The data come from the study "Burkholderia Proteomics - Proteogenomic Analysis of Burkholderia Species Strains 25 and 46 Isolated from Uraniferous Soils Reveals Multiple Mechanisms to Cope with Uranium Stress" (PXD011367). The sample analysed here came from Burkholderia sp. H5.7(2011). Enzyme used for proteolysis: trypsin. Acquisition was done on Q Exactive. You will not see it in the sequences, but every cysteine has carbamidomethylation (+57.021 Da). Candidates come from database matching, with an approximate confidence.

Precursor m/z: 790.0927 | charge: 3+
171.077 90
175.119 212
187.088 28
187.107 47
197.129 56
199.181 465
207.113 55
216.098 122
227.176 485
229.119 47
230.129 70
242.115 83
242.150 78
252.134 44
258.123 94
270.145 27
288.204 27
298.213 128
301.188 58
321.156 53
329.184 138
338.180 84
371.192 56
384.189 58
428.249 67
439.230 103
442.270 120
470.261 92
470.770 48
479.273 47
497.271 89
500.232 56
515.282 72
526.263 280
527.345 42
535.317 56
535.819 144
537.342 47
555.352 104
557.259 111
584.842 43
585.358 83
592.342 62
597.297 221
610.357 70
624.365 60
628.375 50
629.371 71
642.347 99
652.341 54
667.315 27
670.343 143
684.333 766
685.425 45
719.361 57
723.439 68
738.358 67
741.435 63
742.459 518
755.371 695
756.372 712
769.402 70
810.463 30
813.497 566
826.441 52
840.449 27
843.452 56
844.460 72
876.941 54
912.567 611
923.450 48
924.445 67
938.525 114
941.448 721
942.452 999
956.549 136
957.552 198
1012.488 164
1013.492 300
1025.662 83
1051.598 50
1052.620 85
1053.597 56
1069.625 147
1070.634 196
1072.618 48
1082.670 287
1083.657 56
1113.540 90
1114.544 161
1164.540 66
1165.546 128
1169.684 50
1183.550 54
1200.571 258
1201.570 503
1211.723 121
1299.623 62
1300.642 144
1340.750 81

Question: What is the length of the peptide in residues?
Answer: 23 residues.

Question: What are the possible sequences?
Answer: ILASGLSVSQLVSTAWASASTYR (0.99)

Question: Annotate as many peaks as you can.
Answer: 684.333 y6+ | 941.448 y8+ | 755.371 y7+ | 227.176 b2+ | 199.181 a2+ | 526.263 y4+ | 1200.571 y11+ | 597.297 y5+ | 175.119 y1+ | 1070.634 b11+ iso1 | 1012.488 y9+ | 1069.625 b11+ | 329.184 internal SQL | 956.549 b10+ | 298.213 b3+ | 216.098 internal ASG | 442.270 b5+ | 938.525 b10-H2O+ | 555.352 b6+ | 439.230 y3+ | 1113.540 y10+ | 338.180 y2+ | 723.439 b8-H2O+ | 428.249 internal VSQL | 1299.623 y12+ | 624.365 b7-H2O+ | 1183.550 y11-NH3+ | 321.156 y2-NH3+ | 923.450 y8-H2O+ | 537.342 b6-H2O+ | 810.463 b9-H2O+

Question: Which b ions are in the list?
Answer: b2, b3, b5, b6, b10 and b11.

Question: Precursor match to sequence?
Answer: Error in ppm: +5.4 (calculated m/z 790.0884).